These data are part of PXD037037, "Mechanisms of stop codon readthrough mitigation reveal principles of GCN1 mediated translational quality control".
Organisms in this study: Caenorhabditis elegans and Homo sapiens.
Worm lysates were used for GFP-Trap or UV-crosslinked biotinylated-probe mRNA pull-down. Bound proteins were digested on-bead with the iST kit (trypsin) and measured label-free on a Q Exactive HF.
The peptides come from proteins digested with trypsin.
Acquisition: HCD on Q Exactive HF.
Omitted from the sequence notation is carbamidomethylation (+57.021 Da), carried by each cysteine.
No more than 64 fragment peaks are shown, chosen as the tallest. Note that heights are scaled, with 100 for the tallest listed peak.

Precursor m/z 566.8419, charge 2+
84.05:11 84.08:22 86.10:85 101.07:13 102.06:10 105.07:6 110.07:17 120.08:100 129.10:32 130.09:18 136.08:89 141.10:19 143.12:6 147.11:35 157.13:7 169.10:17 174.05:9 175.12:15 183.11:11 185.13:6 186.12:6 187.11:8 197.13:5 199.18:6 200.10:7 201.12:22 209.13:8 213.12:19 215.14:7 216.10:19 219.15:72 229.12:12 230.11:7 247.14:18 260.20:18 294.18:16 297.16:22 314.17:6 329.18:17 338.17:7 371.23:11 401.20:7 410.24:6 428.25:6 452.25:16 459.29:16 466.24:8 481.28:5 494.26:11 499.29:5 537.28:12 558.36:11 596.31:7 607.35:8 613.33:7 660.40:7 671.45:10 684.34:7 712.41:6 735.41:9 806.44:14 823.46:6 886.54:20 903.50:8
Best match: FVSQLVAQIK, 99%
Modifications: none | Calculated monoisotopic mass: 1131.6652 Da | Precursor error: +3.6 ppm | Bond coverage: 6 of 9 | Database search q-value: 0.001 | Observed mass: 1131.669 Da
Peak annotations: [(84.05, "imm. Q-NH3"), (84.08, "imm. K-NH3"), (86.10, "imm. L/I"), (101.07, "imm. Q"), (120.08, "imm. F"), (129.10, "y1-H2O"), (130.09, "y1-NH3"), (147.11, "y1"), (219.15, "a2"), (247.14, "b2"), (260.20, "y2"), (329.18, "SQL internal"), (371.23, "y3-NH3"), (428.25, "VSQL internal"), (459.29, "y4"), (558.36, "y5"), (671.45, "y6"), (886.54, "y8")]
Probable co-eluting peptide: LDPAQIAEFK, 2+, precursor 566.31. Ions: b2 229.12, y2 294.18, y4 494.26, y5 607.35, y6 735.41, y7 806.44, y8 903.50